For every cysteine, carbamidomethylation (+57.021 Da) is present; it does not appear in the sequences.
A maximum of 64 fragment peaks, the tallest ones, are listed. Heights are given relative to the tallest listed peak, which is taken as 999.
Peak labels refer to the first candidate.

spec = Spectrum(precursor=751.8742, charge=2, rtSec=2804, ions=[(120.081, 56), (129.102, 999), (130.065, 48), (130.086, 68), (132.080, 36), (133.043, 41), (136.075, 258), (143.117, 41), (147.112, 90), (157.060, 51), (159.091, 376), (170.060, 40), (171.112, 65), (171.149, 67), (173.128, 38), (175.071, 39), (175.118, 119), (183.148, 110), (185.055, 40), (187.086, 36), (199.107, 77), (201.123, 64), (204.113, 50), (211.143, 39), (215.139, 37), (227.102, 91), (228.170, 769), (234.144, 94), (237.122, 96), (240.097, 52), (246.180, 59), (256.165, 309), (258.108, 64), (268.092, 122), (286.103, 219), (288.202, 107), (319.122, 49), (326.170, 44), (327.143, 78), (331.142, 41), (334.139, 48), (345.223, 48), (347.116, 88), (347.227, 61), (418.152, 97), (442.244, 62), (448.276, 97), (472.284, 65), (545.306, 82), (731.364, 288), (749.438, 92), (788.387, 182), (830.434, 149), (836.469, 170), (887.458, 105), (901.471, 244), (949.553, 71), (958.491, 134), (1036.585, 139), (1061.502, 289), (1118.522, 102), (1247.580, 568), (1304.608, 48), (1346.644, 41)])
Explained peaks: none made
Likeliest peptide: not identified

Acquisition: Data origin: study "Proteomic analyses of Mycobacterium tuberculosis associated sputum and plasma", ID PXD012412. Species listed for the study: Mycobacterium tuberculosis and Homo sapiens. Sample conditions: extract: FASP tryptic digest. Peptides were generated by digestion with trypsin. Instrument = Q Exactive; fragmentation = HCD.